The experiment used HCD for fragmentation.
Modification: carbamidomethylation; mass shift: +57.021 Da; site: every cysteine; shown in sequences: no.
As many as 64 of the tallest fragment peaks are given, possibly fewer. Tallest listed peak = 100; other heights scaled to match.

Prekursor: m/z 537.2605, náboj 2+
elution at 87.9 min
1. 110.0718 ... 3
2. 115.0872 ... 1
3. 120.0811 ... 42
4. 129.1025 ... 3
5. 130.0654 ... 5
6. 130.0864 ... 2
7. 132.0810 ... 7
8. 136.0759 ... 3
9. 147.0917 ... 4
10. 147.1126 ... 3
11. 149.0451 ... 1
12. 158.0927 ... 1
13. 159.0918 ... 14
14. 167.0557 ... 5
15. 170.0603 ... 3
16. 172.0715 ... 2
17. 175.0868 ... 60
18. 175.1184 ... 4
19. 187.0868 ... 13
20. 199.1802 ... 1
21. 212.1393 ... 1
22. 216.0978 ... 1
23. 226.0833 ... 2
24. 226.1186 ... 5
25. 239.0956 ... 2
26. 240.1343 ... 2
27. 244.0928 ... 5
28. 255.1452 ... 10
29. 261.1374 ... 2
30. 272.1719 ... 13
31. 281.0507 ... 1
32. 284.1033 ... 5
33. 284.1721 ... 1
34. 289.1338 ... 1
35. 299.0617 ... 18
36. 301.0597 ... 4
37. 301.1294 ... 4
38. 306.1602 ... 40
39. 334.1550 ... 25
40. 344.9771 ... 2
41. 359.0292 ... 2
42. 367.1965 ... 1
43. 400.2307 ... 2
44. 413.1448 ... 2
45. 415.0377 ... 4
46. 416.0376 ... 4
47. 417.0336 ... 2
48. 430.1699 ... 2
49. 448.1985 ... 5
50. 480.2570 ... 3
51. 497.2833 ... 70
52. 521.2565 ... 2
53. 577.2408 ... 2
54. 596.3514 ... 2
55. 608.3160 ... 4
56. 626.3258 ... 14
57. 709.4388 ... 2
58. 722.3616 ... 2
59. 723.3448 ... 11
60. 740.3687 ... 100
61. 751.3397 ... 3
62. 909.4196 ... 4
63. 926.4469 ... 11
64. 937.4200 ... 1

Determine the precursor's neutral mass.
First m/z − 1.00728, then × 2: 1072.506 Da.

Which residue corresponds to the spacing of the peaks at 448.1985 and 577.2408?
The gap comes to 129.0423. The residue that fits is glutamate (E), residue mass 129.0426.

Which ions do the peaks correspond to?
175.12 [y1] | 272.17 [y2] | 400.23 [y3] | 497.28 [y4] | 626.33 [y5] | 740.37 [y6] | 926.45 [y7] | 334.16 [b2] | 448.20 [b3] | 577.24 [b4] | 158.09 [y1-NH3] | 255.15 [y2-NH3] | 480.26 [y4-NH3] | 608.32 [y5-H2O] | 722.36 [y6-H2O] | 723.34 [y6-NH3] | 909.42 [y7-NH3] | 306.16 [a2] | 216.10 [int. NE-CO] | 226.08 [int. NE-H2O] | 226.12 [int. PQ] | 244.09 [int. NE] | 301.13 [int. WN] | 430.17 [int. WNE] | 120.08 [imm(F)] | 159.09 [imm(W)]

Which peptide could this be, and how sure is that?
FWNEPQPR - very strong